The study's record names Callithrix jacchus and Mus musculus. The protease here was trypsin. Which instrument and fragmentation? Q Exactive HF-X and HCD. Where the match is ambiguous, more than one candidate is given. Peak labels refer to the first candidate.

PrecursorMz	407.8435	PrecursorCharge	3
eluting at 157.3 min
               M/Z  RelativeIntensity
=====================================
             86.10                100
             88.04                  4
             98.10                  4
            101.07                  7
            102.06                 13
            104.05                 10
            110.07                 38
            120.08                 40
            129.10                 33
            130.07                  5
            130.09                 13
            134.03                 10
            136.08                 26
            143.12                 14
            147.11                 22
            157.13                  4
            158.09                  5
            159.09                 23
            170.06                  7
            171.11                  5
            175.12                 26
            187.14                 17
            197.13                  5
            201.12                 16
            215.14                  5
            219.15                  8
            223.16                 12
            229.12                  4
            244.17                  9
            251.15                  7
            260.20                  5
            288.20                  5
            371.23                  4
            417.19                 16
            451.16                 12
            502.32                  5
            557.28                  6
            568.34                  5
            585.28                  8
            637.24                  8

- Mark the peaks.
  y1 +R (175.12), y3 +C[Carboxymethyl]D (451.16), y4 +W (637.24), b3 +C[Carboxymethyl]RV (417.19), b5 +PA (585.28), y1-NH3 (158.09), a1 (134.03), a5 (557.28), imm D (88.04), imm W (159.09)

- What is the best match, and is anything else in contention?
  {"C[Carboxymethyl]RVPAWC[Carboxymethyl]DR": 0.95}